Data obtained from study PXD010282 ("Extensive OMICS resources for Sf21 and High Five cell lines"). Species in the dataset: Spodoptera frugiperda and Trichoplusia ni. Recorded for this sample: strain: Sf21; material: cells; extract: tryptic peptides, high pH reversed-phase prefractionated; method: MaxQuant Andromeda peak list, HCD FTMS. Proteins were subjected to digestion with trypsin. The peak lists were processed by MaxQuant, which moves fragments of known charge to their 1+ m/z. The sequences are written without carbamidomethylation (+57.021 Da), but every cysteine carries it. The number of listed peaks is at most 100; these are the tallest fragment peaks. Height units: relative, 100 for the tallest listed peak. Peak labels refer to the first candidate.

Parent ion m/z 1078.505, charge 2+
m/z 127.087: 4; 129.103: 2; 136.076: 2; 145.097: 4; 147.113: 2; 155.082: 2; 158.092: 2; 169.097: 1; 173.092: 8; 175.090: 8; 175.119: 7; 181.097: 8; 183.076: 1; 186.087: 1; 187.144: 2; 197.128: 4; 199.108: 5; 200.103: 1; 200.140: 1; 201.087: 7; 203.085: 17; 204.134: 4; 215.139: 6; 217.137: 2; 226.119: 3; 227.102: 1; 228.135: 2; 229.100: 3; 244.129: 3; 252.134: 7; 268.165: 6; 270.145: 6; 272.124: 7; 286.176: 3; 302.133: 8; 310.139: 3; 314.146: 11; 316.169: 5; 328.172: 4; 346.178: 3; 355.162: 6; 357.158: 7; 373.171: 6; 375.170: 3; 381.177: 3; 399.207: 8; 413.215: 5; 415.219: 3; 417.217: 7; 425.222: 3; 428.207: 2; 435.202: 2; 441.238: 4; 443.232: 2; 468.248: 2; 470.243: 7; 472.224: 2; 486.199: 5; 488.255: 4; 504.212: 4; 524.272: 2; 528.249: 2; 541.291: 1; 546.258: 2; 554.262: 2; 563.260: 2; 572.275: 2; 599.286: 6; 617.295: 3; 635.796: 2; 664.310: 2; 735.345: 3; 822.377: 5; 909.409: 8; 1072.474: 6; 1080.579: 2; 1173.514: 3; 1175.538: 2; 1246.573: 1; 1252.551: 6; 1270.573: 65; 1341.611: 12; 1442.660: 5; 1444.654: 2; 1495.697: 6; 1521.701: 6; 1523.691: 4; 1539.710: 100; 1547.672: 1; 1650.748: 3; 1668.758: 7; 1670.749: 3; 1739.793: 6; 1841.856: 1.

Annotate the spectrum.
175.12 y1 +R, 435.20 y3 +ME, 563.26 y4 +Q, 664.31 y5 +T, 735.35 y6 +A, 822.38 y7 +S, 909.41 y8 +S, 1072.47 y9 +Y, 1173.51 y10 +T, 1270.57 y11 +P, 635.80 y11^2, 1341.61 y12 +A, 1442.66 y13 +T, 1539.71 y14 +P, 1668.76 y15 +E, 1739.79 y16 +A, 203.09 b2 +AM, 316.17 b3 +L, 417.22 b4 +T, 488.26 b5 +A, 617.30 b6 +E, 158.09 y1-NH3, 1521.70 y14-H2O, 1650.75 y15-H2O, 399.21 b4-H2O, 470.24 b5-H2O, 599.29 b6-H2O, 175.09 a2, 145.10 int TA-CO, 155.08 int TA-H2O, 169.10 int AP, 173.09 int TA, 181.10 int PT-H2O, 183.08 int AE-H2O, 187.14 int LT-CO, 197.13 int LT-H2O, 199.11 int PT, 201.09 int AE, 215.14 int LT, 227.10 int EP, 252.13 int PTA-H2O, 268.17 int LTA-H2O, 270.15 int PTA, 286.18 int LTA, 302.13 int TAE, 346.18 int MLT, 415.22 int LTAE, 468.25 int PTAPT, 136.08 imm(Y)

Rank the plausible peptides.
AMLTAEPTAPTYSSATQMER
Probability: 99%

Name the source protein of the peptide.
Transcription elongation regulator 1 (LOC118278570, A0A9R0E6I0, Spodoptera frugiperda), residues 1154 to 1173.

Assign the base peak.
The peak at m/z 1539.710 comes from y14, that is, the last 14 residues (PTAPTYSSATQMER), charge 1+.

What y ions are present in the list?
y1, y3, y4, y5, y6, y7, y8, y9, y10, y11, y12, y13, y14, y15 and y16.